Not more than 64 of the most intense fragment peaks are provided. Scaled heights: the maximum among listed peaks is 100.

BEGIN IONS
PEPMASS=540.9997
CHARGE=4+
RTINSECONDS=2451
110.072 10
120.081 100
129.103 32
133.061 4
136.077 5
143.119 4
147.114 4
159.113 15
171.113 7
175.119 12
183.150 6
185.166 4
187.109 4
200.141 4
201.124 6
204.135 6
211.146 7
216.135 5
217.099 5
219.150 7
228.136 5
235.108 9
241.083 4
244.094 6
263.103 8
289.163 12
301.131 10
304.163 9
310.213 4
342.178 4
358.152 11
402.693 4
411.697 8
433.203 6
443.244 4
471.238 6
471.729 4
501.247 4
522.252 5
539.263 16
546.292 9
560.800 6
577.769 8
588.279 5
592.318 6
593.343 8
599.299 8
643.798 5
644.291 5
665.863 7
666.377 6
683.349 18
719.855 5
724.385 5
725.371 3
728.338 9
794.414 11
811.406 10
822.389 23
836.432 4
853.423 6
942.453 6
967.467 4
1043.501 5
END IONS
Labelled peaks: immonium H 110.07 | immonium F 120.08 | immonium Y 136.08 | internal GL-28 143.12 | internal GL 171.11 | y1 175.12 | internal FD-28 235.11 | internal DQ 244.09 | internal FD 263.10 | b2 301.13 | y2 304.16 | y5(2+) 342.18 | b3 358.15 | y3 433.20 | a4 443.24 | b4 471.24 | y7(2+) 471.73 | y8(2+) 522.25 | y4 546.29 | y9-17(2+) 577.77 | b5 599.30 | y10(2+) 643.80 | y5 683.35 | b6 728.34 | y6 811.41 | y7 942.45 | y8 1043.50
Sequence: YHGLQEFDQTMQHLEER (likely)
Observed mass: 2159.970 Da

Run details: The sample was digested using trypsin. Fragment ions were generated by HCD.